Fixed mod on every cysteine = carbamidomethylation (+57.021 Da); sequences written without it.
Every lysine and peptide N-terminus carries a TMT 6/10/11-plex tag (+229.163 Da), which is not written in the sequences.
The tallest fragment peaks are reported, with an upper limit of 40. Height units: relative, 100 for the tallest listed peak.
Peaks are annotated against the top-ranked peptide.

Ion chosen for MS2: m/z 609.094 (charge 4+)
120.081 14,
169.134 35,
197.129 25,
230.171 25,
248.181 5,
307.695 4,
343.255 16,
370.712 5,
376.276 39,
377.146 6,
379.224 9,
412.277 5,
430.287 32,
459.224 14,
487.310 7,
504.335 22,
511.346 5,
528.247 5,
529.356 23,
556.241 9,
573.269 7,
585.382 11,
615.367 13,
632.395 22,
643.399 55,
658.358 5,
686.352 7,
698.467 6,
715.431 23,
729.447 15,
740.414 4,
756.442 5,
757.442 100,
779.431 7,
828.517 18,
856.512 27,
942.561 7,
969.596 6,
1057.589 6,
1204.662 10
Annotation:
757.44 b5
643.40 b4
376.28 y1
169.13 internal-PV-CO
430.29 b2
856.51 b6
197.13 internal-PV
230.17 whole tag
529.36 b3
715.43 y4-CH4SO
632.40 y3
504.34 y2
828.52 a6
343.26 b1
729.45 a5
120.08 Imm-F
459.22 internal-PVFD
615.37 y3-NH3
1204.66 y8-CH4SO
779.43 y4
573.27 internal-PVFDN
487.31 y2-NH3
942.56 y6-CH4SO
686.35 internal-PVFDNL
1057.59 y7-CH4SO
969.60 b7
377.15 internal-FDN
412.28 b2-H2O
511.35 b3-H2O
740.41 b5-NH3
Possible sequences:
#1 ISVNNVLPVFDNLM[Oxidation]QQK, probability 0.99
Modifications: oxidation on M14
Chemical formula: C103[13C]8H183N25[15N]2O31S
Matched intensity: 90%
Bond coverage: 11 of 16
Protein: Cathepsin D (CTSD, P07339)
Protein positions: 206-222
Species: Homo sapiens
Measured neutral mass: 2432.347 Da
Residues the ladder does not order: P8-L13

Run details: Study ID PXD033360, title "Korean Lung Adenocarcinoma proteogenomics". The sample analysed here came from Homo sapiens. Sample details: material: lung tissue; clinical group: never-smoker lung adenocarcinoma without EGFR or ALK alteration; extract: tryptic peptides, high-pH reversed-phase fraction, global proteome; fraction: 21. The digesting enzyme was trypsin. Instrument = Q Exactive; fragmentation = HCD.